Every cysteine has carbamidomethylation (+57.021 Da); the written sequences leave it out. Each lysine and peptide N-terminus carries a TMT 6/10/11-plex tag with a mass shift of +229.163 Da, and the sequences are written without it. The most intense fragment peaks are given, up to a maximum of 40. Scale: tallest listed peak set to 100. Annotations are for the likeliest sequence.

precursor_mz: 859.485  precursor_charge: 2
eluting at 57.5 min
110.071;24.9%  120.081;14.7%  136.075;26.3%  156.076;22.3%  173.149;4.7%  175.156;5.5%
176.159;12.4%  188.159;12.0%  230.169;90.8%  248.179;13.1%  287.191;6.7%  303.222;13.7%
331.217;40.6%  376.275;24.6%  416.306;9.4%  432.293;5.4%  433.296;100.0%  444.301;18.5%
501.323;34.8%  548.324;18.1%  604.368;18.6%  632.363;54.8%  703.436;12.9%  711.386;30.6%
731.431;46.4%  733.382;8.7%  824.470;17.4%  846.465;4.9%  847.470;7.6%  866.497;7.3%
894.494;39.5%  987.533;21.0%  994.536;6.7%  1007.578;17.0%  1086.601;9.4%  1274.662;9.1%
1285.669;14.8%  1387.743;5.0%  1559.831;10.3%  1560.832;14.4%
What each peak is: y(1) 376.275 | y(2) 433.296 | y(3) 548.324 | y(4) 711.386 | y(5) 824.470 | y(6) 987.533 | y(7) 1086.601 | y(9) 1274.662 | y(10) 1387.743 | b(1) 331.217 | b(2) 444.301 | b(3) 501.323 | b(4) 632.363 | b(5) 731.431 | b(6) 894.494 | b(7) 1007.578 | b(9) 1285.669 | a(1) 303.222 | a(2) 416.306 | a(4) 604.368 | a(5) 703.436 | a(6) 866.497 | immonium Y 136.075 | intact tag 230.169
Peptide matches:
* TLGMVYIYDGK | confident, 99%
Modifications: only the fixed ones
Backbone bonds with an ion: 10 of 10
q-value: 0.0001
Protein match: Integrin alpha-V (ITGAV, P06756)
Location: 279-289
Order taken from the database: none

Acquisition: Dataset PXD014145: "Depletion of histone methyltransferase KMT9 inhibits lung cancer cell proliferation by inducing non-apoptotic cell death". The sample originates from Homo sapiens. Experimental condition: strain: A549; material: cells; time: 3 days after transfection; medium: DMEM with 10% fetal calf serum; mixed conditions: siControl and siKMT9alpha knock-down, 4 replicates each. The enzyme used for digestion was trypsin. Data were collected with HCD fragmentation on Q Exactive.